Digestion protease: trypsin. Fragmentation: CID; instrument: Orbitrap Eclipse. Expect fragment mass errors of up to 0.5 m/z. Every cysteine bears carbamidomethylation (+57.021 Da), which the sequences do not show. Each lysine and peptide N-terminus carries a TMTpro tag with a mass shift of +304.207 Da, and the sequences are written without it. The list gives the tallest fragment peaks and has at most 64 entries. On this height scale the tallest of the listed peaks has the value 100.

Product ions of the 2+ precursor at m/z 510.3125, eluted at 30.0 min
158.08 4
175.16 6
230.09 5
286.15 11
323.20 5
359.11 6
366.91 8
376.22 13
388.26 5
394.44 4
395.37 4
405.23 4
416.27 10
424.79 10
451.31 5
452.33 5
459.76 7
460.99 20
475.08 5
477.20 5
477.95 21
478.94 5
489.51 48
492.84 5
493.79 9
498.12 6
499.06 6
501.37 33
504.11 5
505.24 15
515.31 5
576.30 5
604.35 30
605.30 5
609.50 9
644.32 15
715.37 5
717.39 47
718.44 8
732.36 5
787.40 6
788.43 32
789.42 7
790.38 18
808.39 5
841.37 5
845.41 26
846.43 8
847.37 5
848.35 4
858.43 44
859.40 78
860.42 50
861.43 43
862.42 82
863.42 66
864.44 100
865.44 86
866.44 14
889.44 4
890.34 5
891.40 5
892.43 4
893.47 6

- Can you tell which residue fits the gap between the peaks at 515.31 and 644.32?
  Peak-to-peak difference 129.01; matches glutamate (E), residue mass 129.04.

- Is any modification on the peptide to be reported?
  Nope.

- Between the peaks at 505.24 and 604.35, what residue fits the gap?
  A residue mass of 99.07, that of valine (V), matches the observed gap of 99.11.

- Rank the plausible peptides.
  AEVIAGR
How sure: near certain

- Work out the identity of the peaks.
  - b4, 717.39
- precursor-H2O^2, 501.37
- b5, 788.43
- b3, 604.35
- b6, 845.41
- y6, 644.32
- b2, 505.24
- b1, 376.22
- y3-NH3, 286.15
- y4, 416.27
- b6 isotope, 846.43
- b4 isotope, 718.44
- b5 isotope, 789.42
- y1, 175.16
- y5, 515.31
- a2, 477.20
- a3, 576.30
- b3 isotope, 605.30
- y1-NH3, 158.08

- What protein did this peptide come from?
  Phytanoyl-CoA hydroxylase-interacting protein-like (PHYHIPL, Q96FC7), residues 173 to 179.

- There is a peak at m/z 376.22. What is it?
  Ion b1 is the peak at m/z 376.22: the first residue (A), charge 1+.

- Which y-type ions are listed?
  y1, y4, y5 and y6.